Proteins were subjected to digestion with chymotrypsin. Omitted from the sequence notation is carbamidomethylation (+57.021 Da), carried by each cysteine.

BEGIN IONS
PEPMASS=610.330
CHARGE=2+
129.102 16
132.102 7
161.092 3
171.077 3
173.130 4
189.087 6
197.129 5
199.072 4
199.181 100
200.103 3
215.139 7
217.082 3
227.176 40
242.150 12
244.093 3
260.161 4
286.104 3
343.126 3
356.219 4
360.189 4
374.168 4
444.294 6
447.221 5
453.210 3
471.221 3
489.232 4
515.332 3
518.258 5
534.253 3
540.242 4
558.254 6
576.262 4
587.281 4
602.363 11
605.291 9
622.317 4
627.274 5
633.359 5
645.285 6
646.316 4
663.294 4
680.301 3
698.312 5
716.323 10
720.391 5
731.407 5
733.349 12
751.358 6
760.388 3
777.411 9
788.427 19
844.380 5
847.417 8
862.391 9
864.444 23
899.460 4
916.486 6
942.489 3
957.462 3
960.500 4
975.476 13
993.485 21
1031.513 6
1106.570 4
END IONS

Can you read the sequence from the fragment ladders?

Precursor at m/z 610.330 and 2+, hence neutral mass 1218.645 Da.

y series, C-terminal residue first, counted from water plus a proton (19.018):
y1 132.102: +113.084 = L/I
y2 260.161: +128.059 = Q
y? 633.359: +373.198 = an unread stretch
y? 720.391: +87.032 = S
y? 777.411: +57.020 = G
y? 864.444: +87.033 = S
y? 993.485: +129.041 = E
y? 1106.570: +113.085 = L/I
Last y -> MH+ (whole peptide): 113.08 = L/I

b ions: N-terminus first, starting mass one proton (1.007):
b2 227.176: +226.169 = tentatively L/I + L/I
b3 356.219: +129.043 = E
b? 960.500: +604.281 = an unread stretch
Spacing between the final b ion and MH+ minus water: 241.14 = a gap, perhaps L/I + Q

The steps fix LLESGS[gap 373.198]QL, where a mass stands for residues that they leave open. Mass does not tell L from I, so L stands for either.

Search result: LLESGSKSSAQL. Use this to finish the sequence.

373.198: KSSA, 373.196 by calculation
Peptide mass: 1218.646 Da (calculated).

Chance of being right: 99%
Labelled peaks: 132.102 = y1, 260.161 = y2, 633.359 = y6, 720.391 = y7, 777.411 = y8, 864.444 = y9, 993.485 = y10, 1106.570 = y11, 227.176 = b2, 356.219 = b3, 960.500 = b10, 242.150 = y2-H2O, 760.388 = y8-NH3, 847.417 = y9-NH3, 975.476 = y10-H2O, 942.489 = b10-H2O, 199.181 = a2, 189.087 = int ES-CO, 199.072 = int ES-H2O, 200.103 = int AQ, 217.082 = int ES, 360.189 = int SGSK, 374.168 = int SSAQ